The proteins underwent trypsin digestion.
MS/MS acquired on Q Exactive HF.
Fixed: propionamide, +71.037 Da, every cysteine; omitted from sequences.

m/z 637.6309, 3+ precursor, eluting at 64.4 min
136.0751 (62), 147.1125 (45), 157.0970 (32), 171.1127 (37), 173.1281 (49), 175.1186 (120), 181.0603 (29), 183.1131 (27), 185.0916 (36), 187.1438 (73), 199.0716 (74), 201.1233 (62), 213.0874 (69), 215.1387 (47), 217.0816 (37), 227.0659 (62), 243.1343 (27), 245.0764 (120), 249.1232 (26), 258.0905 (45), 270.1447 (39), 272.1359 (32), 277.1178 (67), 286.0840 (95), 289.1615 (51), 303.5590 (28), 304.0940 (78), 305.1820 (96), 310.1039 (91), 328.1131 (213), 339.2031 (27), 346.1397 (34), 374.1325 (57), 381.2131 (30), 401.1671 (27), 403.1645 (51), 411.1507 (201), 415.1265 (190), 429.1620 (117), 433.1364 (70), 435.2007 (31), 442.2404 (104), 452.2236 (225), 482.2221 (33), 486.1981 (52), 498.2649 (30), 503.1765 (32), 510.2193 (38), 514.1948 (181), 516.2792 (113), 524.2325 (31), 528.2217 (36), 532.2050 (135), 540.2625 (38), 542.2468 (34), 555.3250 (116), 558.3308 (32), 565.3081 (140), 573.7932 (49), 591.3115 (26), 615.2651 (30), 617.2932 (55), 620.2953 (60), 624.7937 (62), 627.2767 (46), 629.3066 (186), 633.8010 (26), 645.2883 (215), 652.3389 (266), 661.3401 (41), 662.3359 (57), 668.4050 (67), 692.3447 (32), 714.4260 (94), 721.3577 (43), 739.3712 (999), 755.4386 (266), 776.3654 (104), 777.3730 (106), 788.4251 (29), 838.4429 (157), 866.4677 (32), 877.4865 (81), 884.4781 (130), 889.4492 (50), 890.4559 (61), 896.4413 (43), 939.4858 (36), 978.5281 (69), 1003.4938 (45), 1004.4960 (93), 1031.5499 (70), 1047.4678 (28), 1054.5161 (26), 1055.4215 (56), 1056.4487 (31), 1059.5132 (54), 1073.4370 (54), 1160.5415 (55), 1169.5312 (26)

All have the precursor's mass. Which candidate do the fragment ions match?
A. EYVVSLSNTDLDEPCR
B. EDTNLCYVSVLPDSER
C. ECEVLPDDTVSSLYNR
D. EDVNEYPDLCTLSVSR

Candidate C: ECEVLPDDTVSSLYNR. Ion matches (b and y): 2 for A, 2 for B, 16 for C and 2 for D.

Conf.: 0.99
Peak labels:
| m/z | ion |
|---|---|
| 175.1186 | y(1) |
| 289.1615 | y(2) |
| 452.2236 | y(3) |
| 565.3081 | y(4) |
| 652.3389 | y(5) |
| 739.3712 | y(6) |
| 838.4429 | y(7) |
| 939.4858 | y(8) |
| 1054.5161 | y(9) |
| 1169.5312 | y(10) |
| 633.8010 | y(11)++ |
| 304.0940 | b(2) |
| 433.1364 | b(3) |
| 532.2050 | b(4) |
| 645.2883 | b(5) |
| 1073.4370 | b(9) |
| 272.1359 | y(2)-NH3 |
| 435.2007 | y(3)-NH3 |
| 721.3577 | y(6)-H2O |
| 624.7937 | y(11)-H2O++ |
| 286.0840 | b(2)-H2O |
| 415.1265 | b(3)-H2O |
| 514.1948 | b(4)-H2O |
| 627.2767 | b(5)-H2O |
| 1055.4215 | b(9)-H2O |
| 617.2932 | a(5) |
| 173.1281 | internal TV-CO |
| 183.1131 | internal TV-H2O |
| 185.0916 | internal PD-CO |
| 199.0716 | internal DT-H2O |
| 201.1233 | internal TV |
| 213.0874 | internal PD |
| 217.0816 | internal DT |
| 328.1131 | internal PDD |
| 403.1645 | internal CEV |
| 429.1620 | internal PDDT |
| 136.0751 | imm Y |
Likely co-fragmented peptide: EDFESLLHSAK, charge 2, m/z 638.31; its peaks: y(1) 147.1125, b(2) 245.0764, y(3) 305.1820, y(4) 442.2404, y(5) 555.3250, y(6) 668.4050, y(7) 755.4386, y(8) 884.4781, y(9) 1031.5499